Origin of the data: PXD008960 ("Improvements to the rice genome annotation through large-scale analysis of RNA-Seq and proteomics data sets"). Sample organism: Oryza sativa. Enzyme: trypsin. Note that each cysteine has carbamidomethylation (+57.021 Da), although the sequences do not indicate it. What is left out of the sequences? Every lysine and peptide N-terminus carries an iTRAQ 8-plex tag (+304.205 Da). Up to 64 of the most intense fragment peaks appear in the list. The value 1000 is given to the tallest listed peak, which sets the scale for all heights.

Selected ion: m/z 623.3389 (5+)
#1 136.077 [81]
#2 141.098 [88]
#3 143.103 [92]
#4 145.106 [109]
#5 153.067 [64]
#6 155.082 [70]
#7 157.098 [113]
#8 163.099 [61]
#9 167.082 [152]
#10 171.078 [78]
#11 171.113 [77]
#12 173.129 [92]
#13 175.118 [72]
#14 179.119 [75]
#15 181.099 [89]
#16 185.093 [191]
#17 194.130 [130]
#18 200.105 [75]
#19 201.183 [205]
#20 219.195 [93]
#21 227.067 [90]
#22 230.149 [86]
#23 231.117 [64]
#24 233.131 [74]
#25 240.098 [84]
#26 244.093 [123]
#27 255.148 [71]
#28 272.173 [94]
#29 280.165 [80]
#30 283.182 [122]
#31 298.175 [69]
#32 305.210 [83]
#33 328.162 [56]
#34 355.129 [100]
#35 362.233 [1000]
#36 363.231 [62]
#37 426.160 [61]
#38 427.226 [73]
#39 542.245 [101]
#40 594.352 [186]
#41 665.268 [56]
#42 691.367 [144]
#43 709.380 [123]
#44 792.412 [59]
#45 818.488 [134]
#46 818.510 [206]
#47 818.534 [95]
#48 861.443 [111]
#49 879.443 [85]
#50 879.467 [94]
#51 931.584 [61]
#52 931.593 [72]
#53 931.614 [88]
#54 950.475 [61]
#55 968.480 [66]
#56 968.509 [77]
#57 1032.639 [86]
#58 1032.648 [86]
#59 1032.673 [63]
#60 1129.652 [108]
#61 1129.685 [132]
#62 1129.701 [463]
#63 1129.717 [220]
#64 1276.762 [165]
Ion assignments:
y1 +R 175.118
y2 +P 272.173
y5 +GGK 818.510
y6 +L 931.593
y7 +T 1032.648
y8 +P 1129.701
y9 +F 1276.762
b1 +G 362.233
b4 +PYS 709.380
b7 +TSA 968.509
y2-NH3 255.148
b4-H2O 691.367
b5-H2O 792.412
b6-H2O 879.443
b7-H2O 950.475
a3 594.352
PS-CO internal 157.098
PS-H2O internal 167.082
LG internal 171.113
PS internal 185.093
DQ internal 244.093
PSI-H2O internal 280.165
PSI internal 298.175
QAQ internal 328.162
PSIED internal 542.245
Imm-Y 136.077
intact tag 305.210
Putative IDs:
1) GPYSTSAPSIEDQAQFPTLGGKPR | 90%
Modifications: only the fixed ones; Molecular formula: C124[13C]14H218N36[15N]2O43; Theoretical neutral mass: 3111.6450 Da; Intensity explained: 54%; Bonds covered: 10 of 23; Measured neutral mass: 3111.658 Da